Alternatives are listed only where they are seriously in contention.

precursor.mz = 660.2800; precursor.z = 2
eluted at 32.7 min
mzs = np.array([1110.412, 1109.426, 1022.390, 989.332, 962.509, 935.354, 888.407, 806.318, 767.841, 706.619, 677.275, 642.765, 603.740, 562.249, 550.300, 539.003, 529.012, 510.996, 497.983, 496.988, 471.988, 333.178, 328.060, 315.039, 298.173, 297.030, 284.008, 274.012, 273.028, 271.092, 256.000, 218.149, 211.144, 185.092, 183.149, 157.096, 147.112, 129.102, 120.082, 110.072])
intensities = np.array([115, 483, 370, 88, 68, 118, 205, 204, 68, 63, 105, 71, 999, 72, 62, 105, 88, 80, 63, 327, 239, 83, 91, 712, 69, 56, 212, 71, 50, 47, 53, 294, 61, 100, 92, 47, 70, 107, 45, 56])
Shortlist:
1) LPSSEEDNDDAK (99%)
Elemental formula: C52H82N14O26
Calculated mass: 1318.5525 Da
Share of listed intensity explained: 52%
Backbone bonds with an ion: 10 of 11
Protein: Aspartate-rich protein 1 (DRICH1, Q6PGQ1)
Location: 81-92
Residues the ladder does not order: N8-D9
Marked peaks: [(129.102, "y1-H2O"), (147.112, "y1"), (157.096, "int. PS-CO"), (183.149, "a2"), (185.092, "int. PS"), (211.144, "b2"), (218.149, "y2"), (298.173, "b3"), (333.178, "y3"), (562.249, "y5"), (603.740, "y11^2"), (677.275, "y6"), (806.318, "y7"), (935.354, "y8"), (1022.390, "y9"), (1109.426, "y10")]

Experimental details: Taxonomy: Homo sapiens. Note that fragmentation was by HCD.